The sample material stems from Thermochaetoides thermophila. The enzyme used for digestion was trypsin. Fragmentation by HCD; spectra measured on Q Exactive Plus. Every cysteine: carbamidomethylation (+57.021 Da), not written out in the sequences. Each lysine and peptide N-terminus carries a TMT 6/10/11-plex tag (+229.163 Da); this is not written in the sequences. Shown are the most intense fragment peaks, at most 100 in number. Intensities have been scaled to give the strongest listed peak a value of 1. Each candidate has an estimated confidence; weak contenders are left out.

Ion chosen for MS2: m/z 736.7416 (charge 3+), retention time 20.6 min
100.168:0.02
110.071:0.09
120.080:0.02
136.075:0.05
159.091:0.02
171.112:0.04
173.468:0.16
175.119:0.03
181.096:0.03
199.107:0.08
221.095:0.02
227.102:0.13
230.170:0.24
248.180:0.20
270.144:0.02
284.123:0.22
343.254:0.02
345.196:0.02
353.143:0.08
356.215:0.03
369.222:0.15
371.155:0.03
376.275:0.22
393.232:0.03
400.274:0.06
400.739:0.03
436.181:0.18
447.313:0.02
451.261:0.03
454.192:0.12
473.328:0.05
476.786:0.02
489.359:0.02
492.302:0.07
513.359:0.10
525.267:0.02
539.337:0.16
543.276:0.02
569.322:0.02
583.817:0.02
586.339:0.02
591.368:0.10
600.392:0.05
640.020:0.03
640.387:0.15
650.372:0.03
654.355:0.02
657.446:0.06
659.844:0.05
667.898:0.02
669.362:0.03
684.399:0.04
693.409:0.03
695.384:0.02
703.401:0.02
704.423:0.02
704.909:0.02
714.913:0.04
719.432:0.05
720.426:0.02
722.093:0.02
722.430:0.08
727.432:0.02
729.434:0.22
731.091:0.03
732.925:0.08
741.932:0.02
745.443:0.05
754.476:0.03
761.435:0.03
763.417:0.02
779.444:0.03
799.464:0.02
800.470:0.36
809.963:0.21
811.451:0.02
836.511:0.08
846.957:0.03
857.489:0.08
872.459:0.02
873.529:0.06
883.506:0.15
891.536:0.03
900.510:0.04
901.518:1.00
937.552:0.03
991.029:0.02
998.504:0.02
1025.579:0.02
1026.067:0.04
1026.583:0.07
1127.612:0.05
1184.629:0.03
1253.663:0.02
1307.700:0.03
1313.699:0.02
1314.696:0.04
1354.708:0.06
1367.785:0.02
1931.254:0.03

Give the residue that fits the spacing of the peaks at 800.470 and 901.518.
Here the gap is 101.048, a match for threonine (T) with its residue mass of 101.048.

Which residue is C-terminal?
K, that is, lysine.

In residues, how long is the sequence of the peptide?
It contains 17 residues.

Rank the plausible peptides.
{"AVISEATPQ(deam)GSTVPTYK": "98%"}

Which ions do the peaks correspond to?
376.275,y1
539.337,y2
640.387,y3
369.222,y4++
836.511,y5
937.552,y6
1307.700,y10
654.355,y10++
400.274,b2
513.359,b3
600.392,b4
729.434,b5
800.470,b6
901.518,b7
1127.612,b9
1184.629,b10
719.432,y4-H2O
883.506,b7-H2O
1253.663,b11-H2O
1354.708,b12-H2O
171.112,int. TP-CO
181.096,int. TP-H2O
199.107,int. TP
227.102,int. PQ(deam)
270.144,int. ATP
284.123,int. PQ(deam)G
371.155,int. PQ(deam)GS
136.075,Imm-Y
230.170,intact tag

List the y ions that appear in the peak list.
y1, y2, y3, y4, y5, y6 and y10.

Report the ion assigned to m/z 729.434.
The peak at m/z 729.434 is b5: the first 5 residues (AVISE), charge 1+.